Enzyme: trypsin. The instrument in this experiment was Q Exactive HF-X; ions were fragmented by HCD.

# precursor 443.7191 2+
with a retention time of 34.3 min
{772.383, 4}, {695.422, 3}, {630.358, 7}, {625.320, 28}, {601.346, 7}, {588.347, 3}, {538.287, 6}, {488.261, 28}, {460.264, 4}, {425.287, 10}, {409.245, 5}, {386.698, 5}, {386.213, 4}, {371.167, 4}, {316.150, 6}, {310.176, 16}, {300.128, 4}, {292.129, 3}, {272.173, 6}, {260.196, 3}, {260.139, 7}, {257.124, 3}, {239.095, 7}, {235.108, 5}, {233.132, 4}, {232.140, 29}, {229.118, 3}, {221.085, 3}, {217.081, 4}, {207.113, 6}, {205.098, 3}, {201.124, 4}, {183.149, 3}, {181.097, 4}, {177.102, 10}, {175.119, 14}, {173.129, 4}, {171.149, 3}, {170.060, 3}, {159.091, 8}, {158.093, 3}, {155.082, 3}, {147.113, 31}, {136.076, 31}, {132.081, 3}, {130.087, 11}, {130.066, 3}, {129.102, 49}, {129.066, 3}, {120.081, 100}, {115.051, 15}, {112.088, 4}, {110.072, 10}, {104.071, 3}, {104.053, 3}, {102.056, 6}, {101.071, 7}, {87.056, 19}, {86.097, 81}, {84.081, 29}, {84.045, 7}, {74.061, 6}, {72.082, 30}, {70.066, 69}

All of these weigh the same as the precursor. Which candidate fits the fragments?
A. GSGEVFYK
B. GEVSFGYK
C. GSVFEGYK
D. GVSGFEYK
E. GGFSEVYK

E

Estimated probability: 0.99
Annotation:
147.113  y1
310.176  y2
409.245  y3
538.287  y4
625.320  y5
772.383  y6
386.698  y6^2+
115.051  b2
129.102  y1-H2O
130.087  y1-NH3
87.056  a2
292.129  int GFS
316.150  int SEV
72.082  immonium V
84.045  immonium E-H2O
84.081  immonium K-NH3
102.056  immonium E
120.081  immonium F
136.076  immonium Y